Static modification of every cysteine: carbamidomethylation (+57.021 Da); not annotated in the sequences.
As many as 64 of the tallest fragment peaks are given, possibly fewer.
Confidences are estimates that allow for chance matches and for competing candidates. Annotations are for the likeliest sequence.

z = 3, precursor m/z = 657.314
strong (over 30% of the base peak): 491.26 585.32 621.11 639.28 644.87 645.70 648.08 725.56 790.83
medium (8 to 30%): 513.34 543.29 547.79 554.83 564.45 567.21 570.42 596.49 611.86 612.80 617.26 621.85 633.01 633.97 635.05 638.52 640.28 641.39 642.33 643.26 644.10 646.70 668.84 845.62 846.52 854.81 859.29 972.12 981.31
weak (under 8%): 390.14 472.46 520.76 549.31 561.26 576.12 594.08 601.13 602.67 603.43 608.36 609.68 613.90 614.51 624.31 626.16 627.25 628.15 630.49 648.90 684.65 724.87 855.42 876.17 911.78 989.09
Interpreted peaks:
y8^2: 491.26
y13^2: 790.83
y12^2: 725.56
y8: 981.31
y14^2: 854.81
y9^2: 547.79
y10^2: 611.86
y14^3: 570.42
b7-17: 859.29
b5-17: 617.26
y11^2: 668.84
b3: 390.14
Proposed sequence: FNQMLNQIPNDYHSSR(+6.02) - high
Backbone bonds with an ion: 7 of 15 | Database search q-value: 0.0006 | Species: Mus musculus | Precursor neutral mass: 1968.920 Da

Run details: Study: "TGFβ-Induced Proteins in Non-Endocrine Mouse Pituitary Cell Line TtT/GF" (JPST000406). The sample comes from Mus musculus. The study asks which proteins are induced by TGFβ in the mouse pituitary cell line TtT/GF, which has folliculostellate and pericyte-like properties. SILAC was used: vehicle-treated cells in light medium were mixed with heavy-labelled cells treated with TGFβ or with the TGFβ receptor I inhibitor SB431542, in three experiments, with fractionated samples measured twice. The sample: strain: TtT/GF; material: cultured cells; silac mix: vehicle (light) and TGFβ (heavy); fraction: fraction 15. Enzymatic digestion was performed using trypsin. Note that the instrument was LTQ Orbitrap. Low-resolution MS/MS; allow 0.5 m/z on fragment masses.